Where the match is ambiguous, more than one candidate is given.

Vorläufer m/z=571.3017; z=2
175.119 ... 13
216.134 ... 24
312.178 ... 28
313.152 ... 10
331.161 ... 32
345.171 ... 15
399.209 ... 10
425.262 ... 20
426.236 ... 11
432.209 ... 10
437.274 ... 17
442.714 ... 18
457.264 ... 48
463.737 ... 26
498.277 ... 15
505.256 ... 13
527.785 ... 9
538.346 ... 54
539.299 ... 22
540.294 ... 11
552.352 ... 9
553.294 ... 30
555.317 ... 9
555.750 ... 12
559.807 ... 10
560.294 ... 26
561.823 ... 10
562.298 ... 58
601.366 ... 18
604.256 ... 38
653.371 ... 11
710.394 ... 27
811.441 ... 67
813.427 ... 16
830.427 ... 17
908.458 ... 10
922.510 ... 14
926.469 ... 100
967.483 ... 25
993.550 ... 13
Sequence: SKDTGDILHR 50%; else SKDTGDLLHR 50%
Neutral mass: 1140.589 Da
Explained peaks under the best match: 175.119 y1, 312.178 y2, 425.262 y3, 538.346 y4, 653.371 y5, 710.394 y6, 811.441 y7, 926.469 y8, 463.737 y8++, 527.785 y9++, 216.134 b2, 331.161 b3, 432.209 b4, 604.256 b6, 830.427 b8, 967.483 b9, 908.458 y8-H2O, 313.152 b3-H2O, 562.298 parent-H2O++

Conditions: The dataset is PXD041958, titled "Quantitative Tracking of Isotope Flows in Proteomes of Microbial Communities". Conditions of this sample: organism: acid mine drainage microbial community; material: biofilm; time: time point 0; setting: laboratory bioreactor, 40 °C, aerobic. Digestion protease: trypsin. MS2 spectra: CID, acquired on LTQ Orbitrap Velos.